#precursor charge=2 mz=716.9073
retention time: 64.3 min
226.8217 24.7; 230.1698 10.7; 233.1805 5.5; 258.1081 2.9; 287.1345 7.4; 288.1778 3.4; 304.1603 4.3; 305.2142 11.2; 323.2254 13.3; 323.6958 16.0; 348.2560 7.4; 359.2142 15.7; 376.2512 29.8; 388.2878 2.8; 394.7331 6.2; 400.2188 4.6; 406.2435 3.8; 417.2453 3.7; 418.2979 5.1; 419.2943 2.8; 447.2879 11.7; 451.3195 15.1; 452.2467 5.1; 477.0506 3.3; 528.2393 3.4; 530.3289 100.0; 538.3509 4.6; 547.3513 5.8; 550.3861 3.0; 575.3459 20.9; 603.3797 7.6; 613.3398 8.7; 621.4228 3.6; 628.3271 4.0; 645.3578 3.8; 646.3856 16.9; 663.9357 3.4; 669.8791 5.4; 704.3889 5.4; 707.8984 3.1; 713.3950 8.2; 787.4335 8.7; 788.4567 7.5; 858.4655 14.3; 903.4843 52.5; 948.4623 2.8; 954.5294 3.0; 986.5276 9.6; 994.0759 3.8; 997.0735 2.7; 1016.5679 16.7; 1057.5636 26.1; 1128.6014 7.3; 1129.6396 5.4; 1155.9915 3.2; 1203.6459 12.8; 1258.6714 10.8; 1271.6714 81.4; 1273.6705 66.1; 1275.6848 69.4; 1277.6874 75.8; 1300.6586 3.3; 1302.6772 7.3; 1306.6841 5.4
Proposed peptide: (tmtpro)-AAQAAADLIER 0.99
Modified residues: a TMTpro tag on the N-terminus; Elemental formula: C55[13C]7H106N16[15N]2O20; Theoretical neutral mass: 1431.8006 Da; Matched intensity: 41%; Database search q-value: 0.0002; Protein: Putative soluble lytic transglycosylase (mltE, Q6MNV6); Position in protein: 434-444; Taxon: Bdellovibrio bacteriovorus; Order not fixed by the main ion series: E10-R11
Fragment annotation:
  258.1081 internal AAD
  287.1345 y2-NH3
  304.1603 y2
  305.2142 intact tag
  348.2560 a1
  376.2512 b1
  400.2188 y3-NH3
  417.2453 y3
  419.2943 a2
  447.2879 b2
  530.3289 y4
  547.3513 a3
  575.3459 b3
  628.3271 y5-NH3
  645.3578 y5
  646.3856 b4
  707.8984 prec-H2O++
  787.4335 y7
  788.4567 b6
  858.4655 y8
  903.4843 b7
  986.5276 y9
  1016.5679 b8
  1057.5636 y10

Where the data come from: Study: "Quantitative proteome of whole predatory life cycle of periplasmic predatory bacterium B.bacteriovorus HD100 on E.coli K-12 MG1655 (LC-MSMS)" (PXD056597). Source organism: Bdellovibrio bacteriovorus HD100. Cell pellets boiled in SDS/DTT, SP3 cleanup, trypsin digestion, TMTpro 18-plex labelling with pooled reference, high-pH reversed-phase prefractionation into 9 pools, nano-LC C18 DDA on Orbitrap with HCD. The sample: strain: HD100 and K-12 MG1655; material: cell pellet; genotype: wild type; medium: Ca/HEPES buffer. The peptides result from digestion with trypsin. Instrument: Orbitrap Fusion Lumos.